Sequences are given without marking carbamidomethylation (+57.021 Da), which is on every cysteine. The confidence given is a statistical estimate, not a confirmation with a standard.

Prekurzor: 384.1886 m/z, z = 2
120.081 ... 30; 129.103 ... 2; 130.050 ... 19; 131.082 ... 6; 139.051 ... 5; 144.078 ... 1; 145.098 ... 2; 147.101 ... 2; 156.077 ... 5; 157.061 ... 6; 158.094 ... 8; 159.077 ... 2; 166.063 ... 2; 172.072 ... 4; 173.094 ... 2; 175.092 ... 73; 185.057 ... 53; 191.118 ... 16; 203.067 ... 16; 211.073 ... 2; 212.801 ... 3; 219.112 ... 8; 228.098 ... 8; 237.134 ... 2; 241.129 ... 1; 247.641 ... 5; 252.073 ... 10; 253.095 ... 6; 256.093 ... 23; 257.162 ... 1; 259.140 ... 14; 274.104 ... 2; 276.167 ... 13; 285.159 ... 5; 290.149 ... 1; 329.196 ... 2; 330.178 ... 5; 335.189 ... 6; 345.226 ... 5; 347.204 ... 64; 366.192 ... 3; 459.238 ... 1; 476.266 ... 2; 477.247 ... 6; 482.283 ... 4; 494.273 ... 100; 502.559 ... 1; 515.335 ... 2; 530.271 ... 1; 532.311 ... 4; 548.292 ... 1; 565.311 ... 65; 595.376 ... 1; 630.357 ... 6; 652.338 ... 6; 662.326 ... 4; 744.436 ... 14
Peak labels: y2 +TR (276.167); y3 +A (347.204); y4 +F (494.273); y4 2+ (247.641); y5 +A (565.311); y6 +S (652.338); b2 +DS (203.067); b3 +A (274.104); y1-NH3 (158.094); y2-NH3 (259.140); y3-H2O (329.196); y3-NH3 (330.178); y4-H2O (476.266); y4-NH3 (477.247); b2-H2O (185.057); b3-H2O (256.093); internal SA-CO (131.082); internal AT-CO (145.098); internal SA (159.077); internal AT (173.094); internal AF-CO (191.118); internal AF (219.112); internal AFA (290.149); immonium F (120.081)
Best candidate: DSAFATR
Assignment confidence: 99%
PTMs: none
Chemical formula: C32H50N10O12
Calculated mass: 766.3610 Da
Precursor mass error: +2.2 ppm
Intensity explained: 68%
Bonds covered: 5 of 6
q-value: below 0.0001
Protein: HlyD family secretion protein (BruAb1_0317, Q57F67)
Location: 143-149
Taxon: Brucella abortus
Measured neutral mass: 766.363 Da

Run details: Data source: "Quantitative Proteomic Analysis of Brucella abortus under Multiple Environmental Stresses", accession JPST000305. organism=Brucella abortus. Experimental condition: strain: 104-M; material: cells. The sample was digested using trypsin. Note that the instrument was Q Exactive.